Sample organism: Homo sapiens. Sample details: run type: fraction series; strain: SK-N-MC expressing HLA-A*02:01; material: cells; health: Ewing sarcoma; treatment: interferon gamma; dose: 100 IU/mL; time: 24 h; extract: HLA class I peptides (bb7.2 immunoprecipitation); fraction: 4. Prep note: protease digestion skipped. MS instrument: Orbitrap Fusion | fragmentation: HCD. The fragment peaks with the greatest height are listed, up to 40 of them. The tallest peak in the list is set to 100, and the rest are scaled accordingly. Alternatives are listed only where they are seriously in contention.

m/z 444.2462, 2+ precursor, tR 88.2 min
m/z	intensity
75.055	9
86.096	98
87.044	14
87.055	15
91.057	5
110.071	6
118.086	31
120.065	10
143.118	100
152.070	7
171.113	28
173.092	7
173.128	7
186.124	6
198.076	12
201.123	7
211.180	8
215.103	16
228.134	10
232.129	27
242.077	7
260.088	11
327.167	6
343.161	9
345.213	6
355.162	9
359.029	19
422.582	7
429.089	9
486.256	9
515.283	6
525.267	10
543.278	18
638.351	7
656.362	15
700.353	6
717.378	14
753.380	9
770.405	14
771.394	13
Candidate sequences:
- GIGDSLLNV (almost certain)
Mods: none
Elemental formula: C38H66N10O14
Monoisotopic mass: 886.4760 Da
Explained intensity: 75%
Bond coverage: 6 of 8
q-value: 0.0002
Source protein: Zinc finger CCCH domain-containing protein 11A (ZC3H11A, O75152)
Location: 626-634
Organism: Homo sapiens
Observed mass: 886.478 Da
Fragment matches:
| m/z | ion |
|---|---|
| 143.12 | a2 |
| 86.10 | Imm-L/I |
| 118.09 | y1 |
| 171.11 | b2 |
| 232.13 | y2 |
| 543.28 | b6 |
| 215.10 | y2-NH3 |
| 656.36 | b7 |
| 87.06 | Imm-N |
| 770.41 | b8 |
| 717.38 | y7 |
| 260.09 | int. GDS |
| 228.13 | b3 |
| 525.27 | b6-H2O |
| 753.38 | b8-NH3 |
| 343.16 | b4 |
| 173.13 | int. SL-CO |
| 638.35 | b7-H2O |
| 242.08 | int. GDS-H2O |
| 201.12 | int. SL |
| 345.21 | y3 |
| 700.35 | y7-NH3 |
| 515.28 | a6 |